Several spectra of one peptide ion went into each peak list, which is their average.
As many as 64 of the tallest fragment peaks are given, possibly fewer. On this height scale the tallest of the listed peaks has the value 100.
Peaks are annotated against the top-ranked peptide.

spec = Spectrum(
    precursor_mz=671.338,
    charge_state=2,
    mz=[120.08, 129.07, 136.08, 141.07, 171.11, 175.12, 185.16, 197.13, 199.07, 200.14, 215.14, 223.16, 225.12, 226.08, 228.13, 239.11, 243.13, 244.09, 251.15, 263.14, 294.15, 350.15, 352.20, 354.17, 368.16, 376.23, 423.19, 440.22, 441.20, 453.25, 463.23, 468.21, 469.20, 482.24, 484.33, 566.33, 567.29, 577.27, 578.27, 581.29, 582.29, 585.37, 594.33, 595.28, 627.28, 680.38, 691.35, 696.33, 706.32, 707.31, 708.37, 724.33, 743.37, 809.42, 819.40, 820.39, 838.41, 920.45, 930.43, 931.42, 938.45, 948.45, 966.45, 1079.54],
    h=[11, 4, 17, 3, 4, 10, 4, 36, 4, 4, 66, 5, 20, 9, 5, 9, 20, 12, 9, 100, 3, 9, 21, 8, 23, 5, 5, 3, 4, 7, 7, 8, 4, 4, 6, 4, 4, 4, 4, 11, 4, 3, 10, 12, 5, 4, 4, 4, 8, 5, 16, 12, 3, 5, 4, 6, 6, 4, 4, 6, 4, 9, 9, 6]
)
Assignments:
263.14 y2
376.23 y3
743.37 y6
243.13 b2
966.45 b8
1079.54 b9
225.12 b2-H2O
354.17 b3-H2O
468.21 b4-H2O
469.20 b4-NH3
581.29 b5-H2O
948.45 b8-H2O
215.14 a2
938.45 a8
200.14 int(NL-CO)
223.16 int(HI-CO)
226.08 int(EN-H2O)
228.13 int(NL)
239.11 int(TH)
244.09 int(EN)
251.15 int(HI)
350.15 int(ETH-H2O)
352.20 int(THI)
368.16 int(ETH)
120.08 imm(F)
582.29 b5-H2O M+1
Best hit: ELENLETHIPF - 90%
Theoretical neutral mass: 1340.6612 Da; Cleavages seen: 4 of 10; Protein's organism: Escherichia coli; Stretches of unproven order: E1-L2, E3-L5, E6-H8, P10-F11

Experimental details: Species: Escherichia coli. The fragmentation method was HCD.